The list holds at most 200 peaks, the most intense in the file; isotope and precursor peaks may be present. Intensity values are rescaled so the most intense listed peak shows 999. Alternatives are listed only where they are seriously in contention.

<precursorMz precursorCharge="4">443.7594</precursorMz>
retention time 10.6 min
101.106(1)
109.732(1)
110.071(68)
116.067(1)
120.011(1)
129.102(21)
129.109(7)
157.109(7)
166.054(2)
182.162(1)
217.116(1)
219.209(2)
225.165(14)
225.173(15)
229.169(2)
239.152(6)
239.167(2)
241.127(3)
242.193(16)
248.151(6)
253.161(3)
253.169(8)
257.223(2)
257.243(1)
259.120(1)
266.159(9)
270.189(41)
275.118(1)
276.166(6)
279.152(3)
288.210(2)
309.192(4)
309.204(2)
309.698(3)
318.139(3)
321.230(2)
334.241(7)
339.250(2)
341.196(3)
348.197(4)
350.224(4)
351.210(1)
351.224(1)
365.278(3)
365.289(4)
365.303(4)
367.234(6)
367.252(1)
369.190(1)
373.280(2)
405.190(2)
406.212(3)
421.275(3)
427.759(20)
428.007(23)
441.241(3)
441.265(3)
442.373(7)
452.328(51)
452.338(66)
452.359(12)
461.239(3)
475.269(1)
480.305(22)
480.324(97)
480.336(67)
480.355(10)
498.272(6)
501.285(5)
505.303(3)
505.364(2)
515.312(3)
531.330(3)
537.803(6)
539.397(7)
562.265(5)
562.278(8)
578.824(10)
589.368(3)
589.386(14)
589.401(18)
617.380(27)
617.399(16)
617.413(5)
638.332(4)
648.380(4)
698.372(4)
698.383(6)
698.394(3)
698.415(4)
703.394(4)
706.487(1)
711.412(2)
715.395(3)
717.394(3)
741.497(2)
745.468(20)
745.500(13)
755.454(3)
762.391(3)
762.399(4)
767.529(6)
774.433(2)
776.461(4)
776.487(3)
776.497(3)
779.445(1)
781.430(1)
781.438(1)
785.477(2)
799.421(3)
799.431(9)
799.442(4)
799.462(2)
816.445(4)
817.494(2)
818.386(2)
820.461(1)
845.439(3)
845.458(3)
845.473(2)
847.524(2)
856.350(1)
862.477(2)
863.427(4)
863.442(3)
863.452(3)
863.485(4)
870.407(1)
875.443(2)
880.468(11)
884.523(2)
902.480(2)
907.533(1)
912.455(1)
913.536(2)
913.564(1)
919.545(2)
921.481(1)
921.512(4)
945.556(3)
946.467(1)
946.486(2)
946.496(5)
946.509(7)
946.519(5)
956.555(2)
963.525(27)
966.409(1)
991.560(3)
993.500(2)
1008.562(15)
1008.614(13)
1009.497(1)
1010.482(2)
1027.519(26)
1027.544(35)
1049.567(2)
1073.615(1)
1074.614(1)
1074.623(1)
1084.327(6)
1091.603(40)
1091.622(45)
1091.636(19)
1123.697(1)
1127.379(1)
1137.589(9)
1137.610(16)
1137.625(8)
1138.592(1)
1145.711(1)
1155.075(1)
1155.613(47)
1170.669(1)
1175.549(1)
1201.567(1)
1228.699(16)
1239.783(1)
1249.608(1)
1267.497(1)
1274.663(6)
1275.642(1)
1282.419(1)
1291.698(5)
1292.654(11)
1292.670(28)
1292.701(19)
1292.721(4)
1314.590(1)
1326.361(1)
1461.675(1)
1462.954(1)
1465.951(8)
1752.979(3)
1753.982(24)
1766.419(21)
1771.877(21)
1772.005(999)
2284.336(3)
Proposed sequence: RIPLHKFTSIRRTM[Oxidation] 0.90
Modified residues: oxidation on M14 | Chemical formula: C78H134N26O19S | Calculated mass: 1771.0039 Da | Precursor error: +2.6 ppm | Intensity explained: 23% | Backbone bonds with an ion: 7 of 13 | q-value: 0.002 | Protein match: Cathepsin D (CTSD, P07339) | Protein's organism: Homo sapiens | Observed mass: 1771.008 Da
Peaks accounted for:
480.324 b4
110.071 imm. H
452.328 a4
1155.613 y9
1091.622 y9-CH4SO
270.189 b2
1027.544 y8
963.525 y8-CH4SO
617.380 b5
745.468 b6
1292.701 y10
242.193 a2
1137.610 y9-H2O
589.386 a5
880.468 y7
367.234 b3
1274.663 y10-H2O
562.265 y4-NH3
638.332 y10-NH3 2+
799.442 y13-H2O 2+
703.394 y11 2+
863.427 y7-NH3
309.192 b5 2+
253.161 b2-NH3
762.391 y6-NH3
1010.482 y8-NH3
405.190 y3-H2O
166.054 y1
339.250 a3
1009.497 y8-H2O
101.106 imm. K
1275.642 y10-NH3

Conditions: This sample is of Homo sapiens origin. Sample conditions: run type: fraction series; strain: IHW09084; material: HLA-homozygous B lymphoblastoid cells; medium: RPMI with 15% fetal bovine serum and sodium pyruvate; extract: HLA-DQ-bound peptides (SPVL3 antibody affinity eluate); fraction: RP-HPLC fraction 19. No protease was used to prepare these peptides. What were the spectra measured on? TripleTOF 5600.